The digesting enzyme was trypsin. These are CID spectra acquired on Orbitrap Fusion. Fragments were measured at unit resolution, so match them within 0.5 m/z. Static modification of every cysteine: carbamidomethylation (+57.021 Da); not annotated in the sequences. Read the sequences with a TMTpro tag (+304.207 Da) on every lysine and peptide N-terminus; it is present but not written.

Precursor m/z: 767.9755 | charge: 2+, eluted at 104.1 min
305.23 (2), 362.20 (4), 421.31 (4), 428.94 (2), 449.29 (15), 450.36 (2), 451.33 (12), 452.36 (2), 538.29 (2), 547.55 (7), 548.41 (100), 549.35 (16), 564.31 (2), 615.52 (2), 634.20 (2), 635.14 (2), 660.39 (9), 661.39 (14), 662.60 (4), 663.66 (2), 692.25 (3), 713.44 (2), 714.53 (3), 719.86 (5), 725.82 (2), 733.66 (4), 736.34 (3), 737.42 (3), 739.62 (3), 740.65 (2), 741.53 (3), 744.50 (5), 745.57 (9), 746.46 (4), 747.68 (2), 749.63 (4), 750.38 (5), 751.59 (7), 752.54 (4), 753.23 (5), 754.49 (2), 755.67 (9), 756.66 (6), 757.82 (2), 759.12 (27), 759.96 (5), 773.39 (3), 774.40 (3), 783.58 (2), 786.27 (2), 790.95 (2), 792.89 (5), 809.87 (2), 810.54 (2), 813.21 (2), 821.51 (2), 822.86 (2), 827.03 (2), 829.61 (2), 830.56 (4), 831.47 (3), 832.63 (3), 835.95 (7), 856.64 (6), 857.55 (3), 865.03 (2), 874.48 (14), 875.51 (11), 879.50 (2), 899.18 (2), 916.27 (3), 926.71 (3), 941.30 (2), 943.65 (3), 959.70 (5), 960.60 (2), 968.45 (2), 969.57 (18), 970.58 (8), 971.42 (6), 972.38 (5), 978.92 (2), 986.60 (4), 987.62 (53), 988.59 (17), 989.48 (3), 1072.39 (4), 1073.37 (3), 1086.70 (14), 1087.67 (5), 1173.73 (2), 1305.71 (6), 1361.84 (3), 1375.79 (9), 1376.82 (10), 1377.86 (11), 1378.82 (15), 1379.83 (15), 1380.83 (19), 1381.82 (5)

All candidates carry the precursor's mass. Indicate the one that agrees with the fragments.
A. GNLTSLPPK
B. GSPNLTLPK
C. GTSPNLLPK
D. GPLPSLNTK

Final answer: B, GSPNLTLPK.

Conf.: high, 99%
Assignments: 451.33 is y1; 548.41 is y2; 661.39 is y3; 1086.70 is y7; 1173.73 is y8; 362.20 is b1; 449.29 is b2; 660.39 is b4; 773.39 is b5; 874.48 is b6; 987.62 is b7; 744.50 is y4-H2O; 969.57 is b7-H2O; 421.31 is a2; 759.12 is precursor-H2O++; 450.36 is b2 iso1; 452.36 is y1 iso1; 549.35 is y2 iso1; 988.59 is b7 iso1; 1087.67 is y7 iso1